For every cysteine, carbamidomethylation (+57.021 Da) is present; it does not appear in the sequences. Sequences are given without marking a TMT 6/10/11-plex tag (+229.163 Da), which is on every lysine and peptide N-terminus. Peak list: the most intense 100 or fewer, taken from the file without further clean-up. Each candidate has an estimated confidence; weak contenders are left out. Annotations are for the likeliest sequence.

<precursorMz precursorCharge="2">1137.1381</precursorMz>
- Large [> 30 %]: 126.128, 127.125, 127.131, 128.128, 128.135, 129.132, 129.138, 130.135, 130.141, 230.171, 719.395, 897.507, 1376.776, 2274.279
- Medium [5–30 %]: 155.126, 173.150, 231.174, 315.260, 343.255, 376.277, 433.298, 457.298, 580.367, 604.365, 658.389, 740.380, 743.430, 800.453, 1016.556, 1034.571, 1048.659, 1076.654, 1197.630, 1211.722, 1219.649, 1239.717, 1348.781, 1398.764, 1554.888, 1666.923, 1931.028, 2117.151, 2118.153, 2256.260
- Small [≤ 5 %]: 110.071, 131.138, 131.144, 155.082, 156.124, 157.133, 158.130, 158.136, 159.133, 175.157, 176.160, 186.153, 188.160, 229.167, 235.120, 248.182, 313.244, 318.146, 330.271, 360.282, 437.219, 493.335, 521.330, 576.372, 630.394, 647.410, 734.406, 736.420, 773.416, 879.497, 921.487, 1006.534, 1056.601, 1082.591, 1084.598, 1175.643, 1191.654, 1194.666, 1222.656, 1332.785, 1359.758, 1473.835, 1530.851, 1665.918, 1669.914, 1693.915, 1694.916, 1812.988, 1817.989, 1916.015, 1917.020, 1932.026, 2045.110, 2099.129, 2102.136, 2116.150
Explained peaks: [(376.277, "y(1)"), (433.298, "y(2)"), (580.367, "y(3)"), (743.430, "y(4)"), (800.453, "y(5)"), (897.507, "y(6)"), (1034.571, "y(7)"), (1197.630, "y(8)"), (1554.888, "y(9)"), (1669.914, "y(10)"), (1931.028, "y(12)"), (343.255, "b(1)"), (457.298, "b(2)"), (604.365, "b(3)"), (719.395, "b(4)"), (1076.654, "b(5)"), (1239.717, "b(6)"), (1376.776, "b(7)"), (1473.835, "b(8)"), (1530.851, "b(9)"), (1693.915, "b(10)"), (1359.758, "b(7)-NH3"), (315.260, "a(1)"), (576.372, "a(3)"), (1048.659, "a(5)"), (1211.722, "a(6)"), (1348.781, "a(7)"), (1665.918, "a(10)"), (155.082, "int. PG"), (235.120, "int. HP"), (318.146, "int. PGY"), (493.335, "int. KY-CO"), (521.330, "int. KY"), (658.389, "int. KYH"), (734.406, "int. NFDK"), (773.416, "int. DKYH"), (110.071, "immonium H"), (230.171, "intact tag"), (126.128, "tag reporter"), (127.125, "tag reporter"), (127.131, "tag reporter"), (128.128, "tag reporter"), (128.135, "tag reporter"), (129.132, "tag reporter"), (129.138, "tag reporter"), (130.135, "tag reporter"), (130.141, "tag reporter"), (131.138, "tag reporter"), (131.144, "tag reporter"), (231.174, "intact tag 13C"), (1694.916, "b(10) 13C"), (1932.026, "y(12) 13C")]
Best candidate: INFDKYHPGYFGK (confidence 99%)
Modifications: only the fixed ones | Theoretical neutral mass: 2272.2613 Da | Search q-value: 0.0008 | From protein: Large ribosomal subunit protein uL15 (RPL27A, P46776) | Position in protein: 43-55 | Neutral mass: 2272.262 Da | Residues whose order the peaks leave open: none

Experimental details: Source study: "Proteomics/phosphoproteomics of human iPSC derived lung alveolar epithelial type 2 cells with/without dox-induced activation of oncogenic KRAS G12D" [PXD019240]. Sample: Homo sapiens. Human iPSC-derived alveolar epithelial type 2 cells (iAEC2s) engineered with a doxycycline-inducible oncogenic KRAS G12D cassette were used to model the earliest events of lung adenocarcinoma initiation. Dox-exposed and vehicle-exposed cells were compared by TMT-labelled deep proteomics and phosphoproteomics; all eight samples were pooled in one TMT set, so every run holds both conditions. The sample: strain: iPSC line with NKX2-1 GFP and SFTPC tdTomato reporters; material: iPSC-derived alveolar epithelial type 2 cells; genotype: doxycycline-inducible KRAS G12D in AAVS1; extract: whole proteome; tmt mix: doxycycline vs vehicle. Proteins were proteolysed with trypsin. Instrument = Q Exactive HF-X. The peak lists were processed by MaxQuant, which moves fragments of known charge to their 1+ m/z.